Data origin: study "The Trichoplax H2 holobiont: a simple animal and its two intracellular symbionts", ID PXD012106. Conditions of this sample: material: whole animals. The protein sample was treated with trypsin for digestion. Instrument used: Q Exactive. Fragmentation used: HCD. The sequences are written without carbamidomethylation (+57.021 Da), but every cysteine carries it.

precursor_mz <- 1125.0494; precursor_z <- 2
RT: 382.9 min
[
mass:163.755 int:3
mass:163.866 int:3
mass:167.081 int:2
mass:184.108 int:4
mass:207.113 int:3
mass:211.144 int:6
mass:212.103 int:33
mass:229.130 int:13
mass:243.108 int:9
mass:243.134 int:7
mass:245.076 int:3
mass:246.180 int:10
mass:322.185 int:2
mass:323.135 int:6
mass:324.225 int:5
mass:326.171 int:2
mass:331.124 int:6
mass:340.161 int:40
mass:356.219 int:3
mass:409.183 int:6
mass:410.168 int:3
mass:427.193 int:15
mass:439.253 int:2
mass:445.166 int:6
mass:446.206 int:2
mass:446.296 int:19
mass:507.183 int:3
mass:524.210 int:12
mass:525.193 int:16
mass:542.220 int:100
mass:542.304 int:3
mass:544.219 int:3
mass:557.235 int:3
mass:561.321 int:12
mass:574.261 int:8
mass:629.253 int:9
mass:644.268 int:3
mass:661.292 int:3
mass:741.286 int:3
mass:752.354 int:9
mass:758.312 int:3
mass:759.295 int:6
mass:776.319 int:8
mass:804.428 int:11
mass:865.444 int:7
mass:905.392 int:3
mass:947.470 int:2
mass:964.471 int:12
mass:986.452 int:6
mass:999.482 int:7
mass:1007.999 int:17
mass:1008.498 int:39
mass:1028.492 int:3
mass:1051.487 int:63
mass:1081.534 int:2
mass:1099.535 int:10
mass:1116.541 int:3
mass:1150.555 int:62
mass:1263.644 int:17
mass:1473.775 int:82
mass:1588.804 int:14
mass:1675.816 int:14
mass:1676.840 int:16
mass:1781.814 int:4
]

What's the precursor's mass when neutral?
2248.084 Da, calculated as (m/z − 1.00728) × 2.

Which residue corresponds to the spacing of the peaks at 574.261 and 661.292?
Subtraction gives 87.031, which matches the residue mass of serine (S) (87.032).

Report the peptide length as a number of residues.
Residues: 20.

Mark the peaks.
246.180 [y2] | 446.296 [y4] | 561.321 [y5] | 804.428 [y7] | 1051.487 [y9] | 1150.555 [y10] | 1263.644 [y11] | 1473.775 [y13] | 1588.804 [y14] | 1675.816 [y15] | 1007.999 [y18^2] | 446.206 [b4] | 574.261 [b5] | 661.292 [b6] | 776.319 [b7] | 986.452 [b9] | 1099.535 [b10] | 999.482 [y18-NH3^2] | 557.235 [b5-NH3] | 644.268 [b6-NH3] | 758.312 [b7-H2O] | 759.295 [b7-NH3] | 1081.534 [b10-H2O] | 207.113 [a2] | 1116.541 [precursor-NH3^2] | 184.108 [int PN-CO] | 211.144 [int PL] | 212.103 [int PN] | 243.108 [int NQ] | 324.225 [int PLI] | 326.171 [int DPL] | 331.124 [int QSD] | 340.161 [int PNQ] | 427.193 [int SPNQ] | 439.253 [int DPLI] | 445.166 [int NQSD] | 542.220 [int PNQSD] | 1008.498 [y18^2 iso1]

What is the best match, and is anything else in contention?
FSPNQSDPLIVSCGWDSLVK, very high